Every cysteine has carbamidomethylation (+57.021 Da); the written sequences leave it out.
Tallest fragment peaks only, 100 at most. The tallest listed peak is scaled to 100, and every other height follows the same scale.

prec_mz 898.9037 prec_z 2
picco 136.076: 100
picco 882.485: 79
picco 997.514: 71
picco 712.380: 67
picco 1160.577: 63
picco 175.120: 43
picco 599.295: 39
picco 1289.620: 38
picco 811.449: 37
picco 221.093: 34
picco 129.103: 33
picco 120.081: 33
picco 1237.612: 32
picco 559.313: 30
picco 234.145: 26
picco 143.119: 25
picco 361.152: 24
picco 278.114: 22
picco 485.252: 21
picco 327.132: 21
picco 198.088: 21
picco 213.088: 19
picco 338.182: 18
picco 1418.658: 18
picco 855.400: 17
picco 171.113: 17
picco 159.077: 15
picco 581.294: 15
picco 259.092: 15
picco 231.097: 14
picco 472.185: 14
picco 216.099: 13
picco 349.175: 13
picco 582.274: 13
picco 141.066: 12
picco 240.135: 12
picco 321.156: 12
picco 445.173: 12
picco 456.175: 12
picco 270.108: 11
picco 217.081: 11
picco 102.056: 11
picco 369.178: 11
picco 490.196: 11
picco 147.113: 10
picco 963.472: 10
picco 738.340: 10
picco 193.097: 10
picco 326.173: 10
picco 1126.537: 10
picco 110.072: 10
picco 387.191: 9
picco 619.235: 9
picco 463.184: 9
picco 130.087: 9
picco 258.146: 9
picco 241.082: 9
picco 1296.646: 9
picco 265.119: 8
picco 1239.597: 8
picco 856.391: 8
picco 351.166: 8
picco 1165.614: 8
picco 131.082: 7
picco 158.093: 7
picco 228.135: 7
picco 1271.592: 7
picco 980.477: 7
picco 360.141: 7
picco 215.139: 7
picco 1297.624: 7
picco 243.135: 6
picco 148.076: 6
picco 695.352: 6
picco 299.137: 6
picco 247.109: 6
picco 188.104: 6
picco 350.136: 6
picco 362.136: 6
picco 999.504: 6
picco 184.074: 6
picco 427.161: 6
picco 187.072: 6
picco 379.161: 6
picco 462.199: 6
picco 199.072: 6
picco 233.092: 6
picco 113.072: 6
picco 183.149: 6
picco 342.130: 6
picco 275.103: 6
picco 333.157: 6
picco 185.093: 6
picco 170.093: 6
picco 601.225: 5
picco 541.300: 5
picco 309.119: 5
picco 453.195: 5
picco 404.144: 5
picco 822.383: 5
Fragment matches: y1+ (175.120), y2+ (338.182), y3+ (485.252), y4+ (599.295), y5+ (712.380), y6+ (811.449), y7+ (882.485), y8+ (997.514), y9+ (1160.577), y10+ (1289.620), y11+ (1418.658), b2+ (221.093), b3+ (278.114), b4+ (379.161), y1-NH3+ (158.093), y2-NH3+ (321.156), y4-NH3+ (582.274), y5-NH3+ (695.352), b4-H2O+ (361.152), b5-H2O+ (490.196), b6-H2O+ (619.235), a2+ (193.097), a4+ (351.166), internal GT-CO (131.082), internal GT-H2O (141.066), internal AV-CO (143.119), internal GT (159.077), internal AV (171.113), internal DA (187.072), internal GGT-H2O (198.088), internal TE-H2O (213.088), internal GGT (216.099), internal LN (228.135), internal TE (231.097), internal EE-H2O (241.082), internal EE (259.092), internal TEE-H2O (342.130), internal YDA (350.136), internal TEE (360.141), imm E (102.056), imm F (120.081), imm Y (136.076)
Suggested sequence: YGGTEEYDAVLNFYR - 0.90
Modified residues: none; Elemental formula: C82H113N19O27; Calculated monoisotopic mass: 1795.8053 Da; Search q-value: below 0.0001; From protein: Aminopeptidase (NCU09228, Q7S394); Position in protein: 809-823; Organism: Neurospora crassa; Precursor neutral mass: 1795.793 Da

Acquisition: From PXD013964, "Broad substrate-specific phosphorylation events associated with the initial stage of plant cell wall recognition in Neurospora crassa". Derived from Neurospora crassa. Conditions of this sample: strain: FGSC 2489; genotype: wild type; medium: Vogel's salts, pre-grown on 2% sucrose; treatment: D-xylose; dose: 2 mM; time: 2 minute. Proteins were cut into peptides with trypsin. The data come from Q Exactive.